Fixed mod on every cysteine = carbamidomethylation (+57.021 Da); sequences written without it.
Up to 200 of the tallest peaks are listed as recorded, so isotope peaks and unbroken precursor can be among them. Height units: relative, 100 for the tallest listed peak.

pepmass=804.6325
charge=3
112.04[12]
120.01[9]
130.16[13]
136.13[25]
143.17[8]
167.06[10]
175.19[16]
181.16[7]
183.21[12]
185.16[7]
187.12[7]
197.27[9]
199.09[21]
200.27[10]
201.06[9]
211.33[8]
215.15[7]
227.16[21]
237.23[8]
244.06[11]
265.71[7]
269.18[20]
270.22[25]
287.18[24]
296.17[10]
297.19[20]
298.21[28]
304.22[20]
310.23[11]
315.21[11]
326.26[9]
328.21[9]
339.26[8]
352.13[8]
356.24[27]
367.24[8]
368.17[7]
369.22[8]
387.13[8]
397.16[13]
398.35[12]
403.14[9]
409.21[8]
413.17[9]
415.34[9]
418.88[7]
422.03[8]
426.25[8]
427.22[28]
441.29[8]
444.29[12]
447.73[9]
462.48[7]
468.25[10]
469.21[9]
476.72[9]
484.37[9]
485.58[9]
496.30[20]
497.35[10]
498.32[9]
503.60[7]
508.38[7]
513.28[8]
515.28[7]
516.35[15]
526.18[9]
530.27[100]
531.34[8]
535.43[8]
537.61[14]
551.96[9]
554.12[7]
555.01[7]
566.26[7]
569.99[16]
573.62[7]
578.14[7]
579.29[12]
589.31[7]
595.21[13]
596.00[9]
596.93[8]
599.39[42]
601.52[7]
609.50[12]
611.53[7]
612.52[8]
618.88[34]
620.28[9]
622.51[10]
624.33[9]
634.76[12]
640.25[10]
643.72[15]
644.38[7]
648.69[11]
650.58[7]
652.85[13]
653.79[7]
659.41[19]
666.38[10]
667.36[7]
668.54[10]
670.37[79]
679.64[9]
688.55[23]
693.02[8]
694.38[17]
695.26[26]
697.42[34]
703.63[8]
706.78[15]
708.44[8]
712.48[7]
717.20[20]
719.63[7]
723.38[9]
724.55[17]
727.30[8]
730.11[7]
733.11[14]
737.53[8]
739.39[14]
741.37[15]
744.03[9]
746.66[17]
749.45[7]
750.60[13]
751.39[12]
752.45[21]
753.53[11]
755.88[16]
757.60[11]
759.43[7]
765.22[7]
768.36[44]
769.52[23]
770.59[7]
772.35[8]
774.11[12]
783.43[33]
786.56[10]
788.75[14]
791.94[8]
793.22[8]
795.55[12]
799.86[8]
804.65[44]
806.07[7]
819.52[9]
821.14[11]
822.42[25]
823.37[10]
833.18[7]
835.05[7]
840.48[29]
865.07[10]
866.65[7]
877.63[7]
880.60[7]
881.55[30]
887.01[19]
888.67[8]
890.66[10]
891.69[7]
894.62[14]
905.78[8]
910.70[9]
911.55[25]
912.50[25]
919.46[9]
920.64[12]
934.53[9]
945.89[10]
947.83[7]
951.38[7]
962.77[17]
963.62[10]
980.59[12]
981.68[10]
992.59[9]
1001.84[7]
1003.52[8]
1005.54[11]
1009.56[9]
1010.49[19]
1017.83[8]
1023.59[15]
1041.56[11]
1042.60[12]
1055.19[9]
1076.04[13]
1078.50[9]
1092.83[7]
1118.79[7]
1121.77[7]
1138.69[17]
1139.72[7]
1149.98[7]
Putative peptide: QWEAGS(+79.97)AGAAS(+79.97)PEELAS(+79.97)PEER
Estimated confidence: secure
Alternatives: none in contention
Mods: phosphorylation on S6, phosphorylation on S11 and phosphorylation on S17; Molecular formula: C91H141N26O45P3; Theoretical neutral mass: 2410.8757 Da; Mass error: -0.0 ppm; Matched intensity: 23%; From protein: Kelch repeat and BTB domain-containing protein 11 (KBTBD11, O94819); Residues whose order the peaks leave open: Q1-W2, G5-S6, A7-A10, P12-E13, P18-E19
Fragment assignments:
175.19	y1
304.22	y2
530.27	y4
697.42	y5
768.36	y6
881.55	y7
1010.49	y8
618.88	y10++
315.21	b2
444.29	b3
515.28	b4
739.39	b6
1009.56	b10
1055.19	b19++
599.39	y5-H3PO4
670.37	y6-H3PO4
783.43	y7-H3PO4
1041.56	y9-H3PO4
426.25	b3-H2O
712.48	b7-H3PO4
840.48	b9-H3PO4
772.35	precursor-H3PO4+++
531.34	y4 isotope
769.52	y6 isotope

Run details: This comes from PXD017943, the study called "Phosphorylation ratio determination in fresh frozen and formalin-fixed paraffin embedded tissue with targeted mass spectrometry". Sample origin: Homo sapiens. Experimental condition: material: fresh frozen brain tissue; clinical group: glioblastoma multiforme. Acquisition instrument: Orbitrap Fusion Lumos. Low-resolution MS/MS; allow 0.5 m/z on fragment masses.